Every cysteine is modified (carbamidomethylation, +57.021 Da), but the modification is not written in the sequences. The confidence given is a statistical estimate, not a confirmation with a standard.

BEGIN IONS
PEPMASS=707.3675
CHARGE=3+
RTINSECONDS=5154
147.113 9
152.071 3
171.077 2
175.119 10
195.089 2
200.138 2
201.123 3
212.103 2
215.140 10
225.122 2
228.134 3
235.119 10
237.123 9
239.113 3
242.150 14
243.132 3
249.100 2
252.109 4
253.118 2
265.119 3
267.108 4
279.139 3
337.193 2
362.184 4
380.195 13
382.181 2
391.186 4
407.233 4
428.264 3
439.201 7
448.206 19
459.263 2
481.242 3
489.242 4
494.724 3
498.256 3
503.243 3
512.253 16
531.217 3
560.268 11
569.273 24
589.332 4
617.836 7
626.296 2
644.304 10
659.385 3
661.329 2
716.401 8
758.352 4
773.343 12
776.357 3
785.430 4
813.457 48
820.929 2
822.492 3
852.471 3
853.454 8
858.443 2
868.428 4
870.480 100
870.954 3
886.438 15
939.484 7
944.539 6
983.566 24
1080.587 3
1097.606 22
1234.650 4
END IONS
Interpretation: LEHTYELHNIGPGTVNGLR, confident
Modifications: none
Calculated monoisotopic mass: 2119.0811 Da
Precursor mass error: -0.2 ppm
Bond coverage: 14 of 18
Observed mass: 2119.081 Da
What each peak is: 870.480 y9; 813.457 y8; 983.566 y10; 569.273 b9^2+; 1097.606 y11; 512.253 b8^2+; 886.438 b7; 380.195 b3; 773.343 b6; 560.268 b9-18^2+; 215.140 a2; 644.304 b5; 175.119 y1; 237.123 internal-TY-28; 716.401 y7; 853.454 y9-17; 617.836 y12^2+; 939.484 y17^2+; 407.233 y8^2+; 362.184 b3-18; 252.109 internal-HN; 1234.650 y12; 267.108 internal-EH; 868.428 b7-18; 228.134 internal-NI; 852.471 y9-18; 243.132 b2; 531.217 internal-EHTY; 659.385 y6; 870.954 y16^2+; 265.119 internal-TY; 481.242 b4; 503.243 b8-18^2+; 1080.587 y11-17; 201.123 internal-TV; 239.113 internal-HT; 459.263 y4; 626.296 b5-18; 200.138 internal-NI-28; 249.100 internal-EH-18; 225.122 b2-18; 212.103 internal-GPG

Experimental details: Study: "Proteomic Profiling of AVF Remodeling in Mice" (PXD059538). The sample derives from Mus musculus. The sample: material: inferior vena cava tissue; time: postoperative day 7. Protease: trypsin. Instrument used: Q Exactive HF.